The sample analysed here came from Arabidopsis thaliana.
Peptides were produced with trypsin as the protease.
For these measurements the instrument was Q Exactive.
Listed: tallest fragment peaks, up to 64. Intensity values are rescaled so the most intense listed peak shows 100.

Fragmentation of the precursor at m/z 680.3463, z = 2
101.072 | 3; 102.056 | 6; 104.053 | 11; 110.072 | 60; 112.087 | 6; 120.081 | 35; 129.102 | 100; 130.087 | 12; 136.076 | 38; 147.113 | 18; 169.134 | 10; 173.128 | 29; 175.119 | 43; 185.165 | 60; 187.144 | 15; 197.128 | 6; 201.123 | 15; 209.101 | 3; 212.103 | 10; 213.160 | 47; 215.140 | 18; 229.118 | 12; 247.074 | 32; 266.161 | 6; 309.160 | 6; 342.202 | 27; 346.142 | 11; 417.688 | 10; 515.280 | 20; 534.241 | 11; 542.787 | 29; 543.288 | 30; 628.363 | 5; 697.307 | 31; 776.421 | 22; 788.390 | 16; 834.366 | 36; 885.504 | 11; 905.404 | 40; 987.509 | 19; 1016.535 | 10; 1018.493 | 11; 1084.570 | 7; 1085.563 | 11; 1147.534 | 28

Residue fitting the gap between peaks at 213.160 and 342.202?
The peaks are 129.042 apart, matching glutamate (E) with residue mass 129.043.

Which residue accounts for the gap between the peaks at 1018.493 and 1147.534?
The observed gap, 129.041, agrees with the residue mass of glutamate (E), 129.043.

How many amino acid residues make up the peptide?
Peptide length = 11 residues.

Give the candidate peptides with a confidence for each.
IVEIAHYNMNR (very likely); LVEIAHYNMNR (long shot)
Leucine and isoleucine cannot be told apart here.

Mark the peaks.
175.119 y1 | 534.241 y4 | 697.307 y5 | 834.366 y6 | 417.688 y6²⁺ | 905.404 y7 | 1018.493 y8 | 1147.534 y9 | 213.160 b2 | 342.202 b3 | 185.165 a2 | 201.123 int(VE-CO) | 209.101 int(AH) | 229.118 int(VE) | 102.056 Imm-E | 104.053 Imm-M | 110.072 Imm-H | 112.087 Imm-R-NH3 | 136.076 Imm-Y

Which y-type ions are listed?
y1, y4, y5, y6, y7, y8 and y9.

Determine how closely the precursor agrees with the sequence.
With a calculated m/z of 680.3455, the error comes to +1.1 ppm.

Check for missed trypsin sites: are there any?
Missed sites: 0.